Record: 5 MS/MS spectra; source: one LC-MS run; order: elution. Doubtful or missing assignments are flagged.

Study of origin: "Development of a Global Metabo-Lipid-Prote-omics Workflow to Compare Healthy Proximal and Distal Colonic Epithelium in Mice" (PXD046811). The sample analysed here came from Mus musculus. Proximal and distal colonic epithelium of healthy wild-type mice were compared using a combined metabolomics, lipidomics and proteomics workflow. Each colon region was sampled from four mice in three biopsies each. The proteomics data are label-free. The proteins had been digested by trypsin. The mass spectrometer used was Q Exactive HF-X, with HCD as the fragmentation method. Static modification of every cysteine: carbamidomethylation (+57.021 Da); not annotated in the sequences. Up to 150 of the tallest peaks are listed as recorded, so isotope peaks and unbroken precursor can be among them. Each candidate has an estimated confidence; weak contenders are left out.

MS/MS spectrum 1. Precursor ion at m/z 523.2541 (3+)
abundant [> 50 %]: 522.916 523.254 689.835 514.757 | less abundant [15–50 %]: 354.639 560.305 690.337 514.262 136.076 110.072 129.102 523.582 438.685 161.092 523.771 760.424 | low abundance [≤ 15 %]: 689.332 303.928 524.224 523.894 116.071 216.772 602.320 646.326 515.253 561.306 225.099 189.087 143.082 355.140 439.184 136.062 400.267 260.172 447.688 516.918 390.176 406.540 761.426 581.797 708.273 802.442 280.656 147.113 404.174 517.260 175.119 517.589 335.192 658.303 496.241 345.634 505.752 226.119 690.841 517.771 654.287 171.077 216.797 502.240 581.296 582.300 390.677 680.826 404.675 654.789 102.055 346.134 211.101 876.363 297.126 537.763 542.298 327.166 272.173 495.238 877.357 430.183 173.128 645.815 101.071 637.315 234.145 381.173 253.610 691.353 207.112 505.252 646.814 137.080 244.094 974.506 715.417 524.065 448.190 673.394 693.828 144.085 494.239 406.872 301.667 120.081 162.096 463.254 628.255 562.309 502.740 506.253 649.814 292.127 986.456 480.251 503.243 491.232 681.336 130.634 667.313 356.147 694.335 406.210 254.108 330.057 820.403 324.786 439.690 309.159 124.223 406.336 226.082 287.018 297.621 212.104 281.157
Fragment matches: y1 (147.11); y2 (234.15); y3 (335.19); y4 (463.25); y5 (560.31); y5^2 (280.66); y6 (673.39); y7 (760.42); b2 (225.10); b5^2 (253.61); b6^2 (297.13); b7 (708.27); b7^2 (354.64); b8^2 (404.17); b9^2 (447.69); b13^2 (667.31); y1-H2O (129.10); y5-H2O (542.30); b7-H2O^2 (345.63); b9-H2O (876.36); b9-H2O^2 (438.69); b13-H2O^2 (658.30); precursor-H2O^3 (516.92); int. PQT-H2O (309.16); int. PQT (327.17); imm(Q) (101.07); imm(H) (110.07); y5^2 isotope (281.16); b7-H2O^2 isotope (346.13); b7^2 isotope (355.14); b8^2 isotope (404.68); b9-H2O^2 isotope (439.18); b9-H2O^2 2nd isotope (439.69); b9^2 isotope (448.19); y5 isotope (561.31); y5 2nd isotope (562.31); y7 isotope (761.43)
Top hit: HSSHGSDVSLPQTSK with an M+1 precursor (very high, 99%)
Mods: none; Formula: C64H103N21O25; Taxon: Mus musculus; Measured neutral mass: 1566.740 Da (M+1 peak); Order taken from the database: H1-S2, S3-G5

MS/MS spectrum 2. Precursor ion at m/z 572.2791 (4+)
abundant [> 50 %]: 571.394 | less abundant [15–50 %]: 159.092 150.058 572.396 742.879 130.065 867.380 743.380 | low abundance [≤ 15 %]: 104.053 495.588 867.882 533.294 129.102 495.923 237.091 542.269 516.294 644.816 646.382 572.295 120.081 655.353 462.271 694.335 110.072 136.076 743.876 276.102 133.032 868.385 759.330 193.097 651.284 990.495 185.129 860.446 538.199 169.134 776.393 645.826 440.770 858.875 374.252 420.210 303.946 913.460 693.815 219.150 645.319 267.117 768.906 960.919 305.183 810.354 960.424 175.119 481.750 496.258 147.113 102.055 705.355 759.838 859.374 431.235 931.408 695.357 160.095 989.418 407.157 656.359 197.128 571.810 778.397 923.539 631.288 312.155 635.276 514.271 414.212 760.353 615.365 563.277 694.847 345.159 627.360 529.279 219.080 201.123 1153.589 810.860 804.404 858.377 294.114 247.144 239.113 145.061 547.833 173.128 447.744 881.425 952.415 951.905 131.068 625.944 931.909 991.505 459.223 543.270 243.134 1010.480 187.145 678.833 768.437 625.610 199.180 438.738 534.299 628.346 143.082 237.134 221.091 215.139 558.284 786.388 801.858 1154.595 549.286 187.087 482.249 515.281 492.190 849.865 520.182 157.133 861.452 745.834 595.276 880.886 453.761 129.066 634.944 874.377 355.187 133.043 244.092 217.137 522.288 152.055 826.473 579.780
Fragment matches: y1 (147.11); y5 (595.28); y9 (1010.48); y12^2 (693.82); y13^2 (759.33); b4 (414.21); b5 (542.27); b6 (655.35); b7 (768.44); y1-H2O (129.10); y6-H2O (705.36); y7-H2O (776.39); a5 (514.27); a6 (627.36); imm(E) (102.06); imm(M) (104.05); imm(F) (120.08); b5 isotope (543.27); b6 isotope (656.36); y13^2 isotope (759.84)
Top hit: RGEAQLLMNDFESAKGDFEK with an M+1 precursor (high, 90%)
Mods: none; Formula: C98H153N27O34S; Taxon: Mus musculus; Measured neutral mass: 2285.087 Da (M+1 peak); Order taken from the database: R1-A4, N9-F11, E12-K15, G16-E19

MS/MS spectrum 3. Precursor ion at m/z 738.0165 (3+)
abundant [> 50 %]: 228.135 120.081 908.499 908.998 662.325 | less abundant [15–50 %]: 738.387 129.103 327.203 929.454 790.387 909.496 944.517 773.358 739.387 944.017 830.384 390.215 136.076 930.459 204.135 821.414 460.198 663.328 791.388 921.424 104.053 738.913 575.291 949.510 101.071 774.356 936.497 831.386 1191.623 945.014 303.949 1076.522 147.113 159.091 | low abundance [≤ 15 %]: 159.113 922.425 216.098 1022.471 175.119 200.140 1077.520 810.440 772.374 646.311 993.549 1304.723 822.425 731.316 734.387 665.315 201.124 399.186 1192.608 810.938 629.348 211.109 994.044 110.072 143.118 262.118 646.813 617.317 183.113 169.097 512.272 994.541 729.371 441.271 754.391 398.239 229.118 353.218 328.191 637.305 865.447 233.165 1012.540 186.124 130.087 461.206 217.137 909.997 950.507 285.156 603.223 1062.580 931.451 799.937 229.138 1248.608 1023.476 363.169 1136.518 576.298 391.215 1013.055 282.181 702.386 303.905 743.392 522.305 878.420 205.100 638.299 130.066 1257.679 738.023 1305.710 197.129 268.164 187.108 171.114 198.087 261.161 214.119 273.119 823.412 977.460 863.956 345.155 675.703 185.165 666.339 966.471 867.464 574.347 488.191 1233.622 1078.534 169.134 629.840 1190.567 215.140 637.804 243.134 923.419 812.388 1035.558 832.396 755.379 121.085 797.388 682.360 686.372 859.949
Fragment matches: y1 (147.11); y2 (204.14); y3 (390.22); y5 (575.29); y6 (662.33); y7 (790.39); y8 (921.42); y9 (1022.47); y10 (1136.52); b4 (488.19); b5 (603.22); b6 (731.32); b7 (830.38); b8 (929.45); b9 (1076.52); b10 (1190.57); b11^2 (646.31); y1-H2O (129.10); y1-NH3 (130.09); y2-H2O (186.12); y2-NH3 (187.11); y7-H2O (772.37); y7-NH3 (773.36); b11-H2O^2 (637.31); a4 (460.20); int. QSG (273.12); int. FNT-H2O (345.16); int. FNT (363.17); imm(Q) (101.07); imm(M) (104.05); imm(F) (120.08); imm(W) (159.09); imm(F) isotope (121.09); y3 isotope (391.22); a4 isotope (461.21); y5 isotope (576.30); b11-H2O^2 isotope (637.80); b11^2 isotope (646.81); y6 isotope (663.33); y7-NH3 isotope (774.36); y7 isotope (791.39); b7 isotope (831.39); b7 2nd isotope (832.40); y8 isotope (922.43); b8 isotope (930.46); y9 isotope (1023.48); b9 isotope (1077.52)
Top hit: FD[-18.0106]GWDKVVFNTMQSGQWGK (low, 45%); else FDGWD[-18.0106]KVVFNTMQSGQWGK (low, 45%)
Taxon: Mus musculus; Measured neutral mass: 2211.028 Da

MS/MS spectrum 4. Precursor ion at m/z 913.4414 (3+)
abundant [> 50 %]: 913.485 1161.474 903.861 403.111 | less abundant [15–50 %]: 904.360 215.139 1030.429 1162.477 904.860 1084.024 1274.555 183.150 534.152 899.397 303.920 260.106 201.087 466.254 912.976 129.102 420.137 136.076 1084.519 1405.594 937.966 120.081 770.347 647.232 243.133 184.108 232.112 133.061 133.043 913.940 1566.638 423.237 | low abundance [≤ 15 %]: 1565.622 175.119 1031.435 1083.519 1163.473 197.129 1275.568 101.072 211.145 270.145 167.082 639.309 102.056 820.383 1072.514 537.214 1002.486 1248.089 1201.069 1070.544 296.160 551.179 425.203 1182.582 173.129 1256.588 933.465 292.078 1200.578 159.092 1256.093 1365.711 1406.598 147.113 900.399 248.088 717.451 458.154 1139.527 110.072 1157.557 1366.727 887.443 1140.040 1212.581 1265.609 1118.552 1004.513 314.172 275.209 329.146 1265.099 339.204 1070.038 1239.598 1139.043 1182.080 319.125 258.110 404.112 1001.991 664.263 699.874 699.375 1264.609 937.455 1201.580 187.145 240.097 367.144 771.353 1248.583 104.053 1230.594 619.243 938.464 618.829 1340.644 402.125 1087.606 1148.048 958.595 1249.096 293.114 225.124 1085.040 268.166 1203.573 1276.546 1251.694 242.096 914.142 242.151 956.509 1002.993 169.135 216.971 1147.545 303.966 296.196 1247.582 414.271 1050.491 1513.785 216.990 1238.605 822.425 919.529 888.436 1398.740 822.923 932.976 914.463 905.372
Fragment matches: y1 (147.11); y2 (275.21); y6 (717.45); y8 (958.60); y11 (1365.71); y13^2 (822.43); y16^2 (1001.99); y17^2 (1083.52); y18^2 (1147.55); y20^2 (1247.58); b2 (243.13); b3 (314.17); y1-H2O (129.10); y18-NH3^2 (1139.04); y19-NH3^2 (1203.57); b2-H2O (225.12); b3-H2O (296.16); b4-H2O (425.20); a1 (102.06); a2 (215.14); imm(Q) (101.07); imm(M) (104.05); imm(F) (120.08); imm(Y) (136.08); y13^2 isotope (822.92); y16^2 isotope (1002.49); y16^2 2nd isotope (1002.99); y17^2 isotope (1084.02); y17^2 2nd isotope (1084.52); y18^2 isotope (1148.05); y20^2 isotope (1248.09); y20^2 2nd isotope (1248.58); y20^2 3rd isotope (1249.10)
Top hit: ELAEQYETEMFDYEQLSELLKK with an M+2 precursor (high, 85%)
Mods: none; Formula: C122H186N26O43S; Taxon: Mus musculus; Measured neutral mass: 2737.302 Da (M+2 peak); Order taken from the database: E1-L2, E7-E9, M10-F11, D12-E14, Q15-L16, S17-L20

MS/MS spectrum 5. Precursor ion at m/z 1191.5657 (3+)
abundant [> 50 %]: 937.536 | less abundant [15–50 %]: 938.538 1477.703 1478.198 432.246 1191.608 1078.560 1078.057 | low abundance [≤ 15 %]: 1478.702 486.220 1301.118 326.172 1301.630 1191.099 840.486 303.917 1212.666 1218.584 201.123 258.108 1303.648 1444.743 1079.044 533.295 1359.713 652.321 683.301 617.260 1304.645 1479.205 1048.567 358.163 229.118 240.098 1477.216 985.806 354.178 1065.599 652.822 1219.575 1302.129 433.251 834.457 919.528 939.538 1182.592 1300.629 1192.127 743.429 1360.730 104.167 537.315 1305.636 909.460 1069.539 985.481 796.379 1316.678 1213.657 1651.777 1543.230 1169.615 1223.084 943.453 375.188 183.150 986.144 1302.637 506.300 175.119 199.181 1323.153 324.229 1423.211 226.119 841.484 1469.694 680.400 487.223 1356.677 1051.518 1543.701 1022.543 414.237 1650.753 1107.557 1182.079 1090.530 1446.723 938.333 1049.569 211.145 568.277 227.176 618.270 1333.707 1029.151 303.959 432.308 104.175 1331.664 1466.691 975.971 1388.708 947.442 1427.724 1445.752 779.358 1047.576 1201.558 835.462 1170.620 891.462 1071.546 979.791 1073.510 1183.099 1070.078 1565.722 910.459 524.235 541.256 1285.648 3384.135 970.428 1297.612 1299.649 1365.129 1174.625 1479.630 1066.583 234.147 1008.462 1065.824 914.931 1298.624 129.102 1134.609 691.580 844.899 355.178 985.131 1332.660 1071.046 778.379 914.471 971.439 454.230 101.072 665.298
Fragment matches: y1 (175.12); y7 (834.46); y11 (1303.65); y11^2 (652.32); y13 (1565.72); y22^2 (1301.12); y23^2 (1365.13); y25^2 (1477.70); y26^2 (1543.23); b2 (229.12); b3 (358.16); b4 (486.22); b5 (617.26); b8 (970.43); a2 (201.12); int. PQQ (354.18); imm(Q) (101.07); b4 isotope (487.22); y11^2 isotope (652.82); y7 isotope (835.46); b8 isotope (971.44); y22^2 isotope (1301.63); y22^2 2nd isotope (1302.13); y22^2 3rd isotope (1302.64); y11 isotope (1304.65); y25^2 isotope (1478.20); y25^2 2nd isotope (1478.70); y25^2 3rd isotope (1479.21)
Top hit: DIEQMPQQPTYVQ[+0.9840]ALFDFDPQEDGELGFRR with an M+2 precursor (moderate, 70%); else DIEQMPQQPTYVQALFDFDPQEDGELGFRR with an M+3 precursor (very low, 15%)
Taxon: Mus musculus; Measured neutral mass: 3571.675 Da (M+2 peak)